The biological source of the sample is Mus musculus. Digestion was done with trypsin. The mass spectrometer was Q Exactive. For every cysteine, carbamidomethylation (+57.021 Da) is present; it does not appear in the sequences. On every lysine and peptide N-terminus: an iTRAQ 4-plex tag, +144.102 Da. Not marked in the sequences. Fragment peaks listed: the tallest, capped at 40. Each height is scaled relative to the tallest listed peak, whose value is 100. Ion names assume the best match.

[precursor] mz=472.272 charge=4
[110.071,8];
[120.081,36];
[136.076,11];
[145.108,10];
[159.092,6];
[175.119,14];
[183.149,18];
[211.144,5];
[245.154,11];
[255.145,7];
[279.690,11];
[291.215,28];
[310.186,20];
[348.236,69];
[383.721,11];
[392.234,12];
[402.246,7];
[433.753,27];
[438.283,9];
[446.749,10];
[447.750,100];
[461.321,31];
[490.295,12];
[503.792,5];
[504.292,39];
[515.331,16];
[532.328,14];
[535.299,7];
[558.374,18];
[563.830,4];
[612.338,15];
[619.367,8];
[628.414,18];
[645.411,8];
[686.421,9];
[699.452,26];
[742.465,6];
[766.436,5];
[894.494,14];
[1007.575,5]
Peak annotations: 291.215 y1, 348.236 y2, 461.321 y3, 558.374 y4, 279.690 y4++, 645.411 y5, 619.367 b3, 310.186 b3++, 766.436 b4, 383.721 b4++, 894.494 b5, 447.750 b5++, 1007.575 b6, 504.292 b6++, 612.338 b8-H2O++, 183.149 internal PL-CO, 211.144 internal PL, 535.299 internal KDF, 120.081 Imm-F, 145.108 whole tag
Rank 1: SKDFQLFSSPLGK, firm, 99%
Mods: only the fixed ones | Elemental formula: C79[13C]9H140N19[15N]3O23 | Matched intensity: 66% | Cleavages seen: 9 of 12 | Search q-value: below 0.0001 | Organism: Mus musculus | Measured neutral mass: 1885.059 Da | Stretches of unproven order: S1-D3, F7-S8